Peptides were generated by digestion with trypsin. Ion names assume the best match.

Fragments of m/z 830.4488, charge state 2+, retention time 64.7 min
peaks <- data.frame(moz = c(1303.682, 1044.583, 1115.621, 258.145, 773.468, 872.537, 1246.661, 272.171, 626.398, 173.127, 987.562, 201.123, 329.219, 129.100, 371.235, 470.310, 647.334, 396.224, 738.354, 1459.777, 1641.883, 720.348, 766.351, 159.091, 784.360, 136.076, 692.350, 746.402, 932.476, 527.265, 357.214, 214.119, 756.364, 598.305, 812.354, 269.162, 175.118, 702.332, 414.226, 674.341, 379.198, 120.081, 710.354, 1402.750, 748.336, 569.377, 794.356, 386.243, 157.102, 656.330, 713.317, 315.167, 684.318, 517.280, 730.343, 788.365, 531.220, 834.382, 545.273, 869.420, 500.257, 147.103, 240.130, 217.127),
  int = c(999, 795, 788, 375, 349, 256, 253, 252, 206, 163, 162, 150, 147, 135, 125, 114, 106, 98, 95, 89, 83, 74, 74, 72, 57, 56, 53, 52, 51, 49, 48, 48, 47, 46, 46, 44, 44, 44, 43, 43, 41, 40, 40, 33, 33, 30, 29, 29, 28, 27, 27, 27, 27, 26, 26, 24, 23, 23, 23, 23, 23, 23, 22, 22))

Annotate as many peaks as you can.
175.118 → y1
272.171 → y2
470.310 → y4
569.377 → y5
626.398 → y6
773.468 → y7
872.537 → y8
987.562 → y9
1044.583 → y10
1115.621 → y11
1246.661 → y12
1303.682 → y13
1402.750 → y14
1459.777 → y15
201.123 → b2
258.145 → b3
357.214 → b4
545.273 → b6
788.365 → b9
396.224 → b5-H2O
527.265 → b6-H2O
598.305 → b7-H2O
869.420 → b10-H2O
173.127 → a2
329.219 → a4
517.280 → a6
214.119 → internal-GVG
120.081 → F immonium

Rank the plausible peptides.
1. SLGVGMAGDVFGVVVPR - firm, 99%